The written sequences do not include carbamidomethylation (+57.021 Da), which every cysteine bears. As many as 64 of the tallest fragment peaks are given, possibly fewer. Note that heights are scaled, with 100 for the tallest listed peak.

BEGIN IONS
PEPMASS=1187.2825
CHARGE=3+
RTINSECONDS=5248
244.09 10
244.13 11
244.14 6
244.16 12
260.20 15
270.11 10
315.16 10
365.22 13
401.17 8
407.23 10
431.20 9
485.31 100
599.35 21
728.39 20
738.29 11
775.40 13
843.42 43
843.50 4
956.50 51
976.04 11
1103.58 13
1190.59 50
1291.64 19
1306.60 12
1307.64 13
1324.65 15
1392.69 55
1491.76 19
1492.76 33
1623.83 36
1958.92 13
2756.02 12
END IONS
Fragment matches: y2 at 260.20 | y4 at 485.31 | y5 at 599.35 | y6 at 728.39 | y7 at 843.42 | y8 at 956.50 | y9 at 1103.58 | y10 at 1190.59 | y11 at 1291.64 | y12 at 1392.69 | y13 at 1491.76 | b3 at 315.16 | internal EN at 244.09 | y13 isotope at 1492.76
Possible identities:
  TNVGFLLNVLSHPEFETGIVTTSFIDENPQLK, 0.90
Monoisotopic mass: 3558.8246 Da
Matched intensity: 68%
Cleavages seen: 12 of 31
Order not shown by the fragments: T1-V3, G4-I19, P29-Q30, L31-K32

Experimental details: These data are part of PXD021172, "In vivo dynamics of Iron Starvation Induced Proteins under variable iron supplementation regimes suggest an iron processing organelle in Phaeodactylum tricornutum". Derived from Phaeodactylum tricornutum. Sample conditions: material: cells. Digestion protease: trypsin. The instrument in this experiment was Q Exactive Plus.